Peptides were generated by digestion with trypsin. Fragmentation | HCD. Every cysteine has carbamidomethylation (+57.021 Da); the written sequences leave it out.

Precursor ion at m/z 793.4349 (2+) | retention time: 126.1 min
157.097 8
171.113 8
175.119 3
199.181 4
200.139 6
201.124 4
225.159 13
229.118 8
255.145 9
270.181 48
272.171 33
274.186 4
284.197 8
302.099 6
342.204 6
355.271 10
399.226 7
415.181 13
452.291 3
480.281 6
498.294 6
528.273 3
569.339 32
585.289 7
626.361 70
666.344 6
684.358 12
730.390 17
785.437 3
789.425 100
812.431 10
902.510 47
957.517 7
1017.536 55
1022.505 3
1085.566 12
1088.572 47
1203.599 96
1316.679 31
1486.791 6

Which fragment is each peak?
789.425 → y(7)
1203.599 → y(11)
626.361 → y(6)
270.181 → b(3)
1088.572 → y(10)
902.510 → y(8)
272.171 → y(2)
1316.679 → y(12)
415.181 → internal LDAD
684.358 → b(7)
255.145 → y(2)-17
171.113 → internal GL
157.097 → b(2)
284.197 → internal GLL
229.118 → internal LD
399.226 → internal GLLD
498.294 → b(5)
302.099 → internal DAD
666.344 → b(7)-18
480.281 → b(5)-18
1486.791 → y(14)
342.204 → internal LLD
201.124 → internal SI
175.119 → y(1)

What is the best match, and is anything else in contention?
VGLLDADIYGPSIPR
Est. probability: 99%

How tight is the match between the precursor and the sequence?
theoretical_mz=793.4329; error=+2.6 ppm.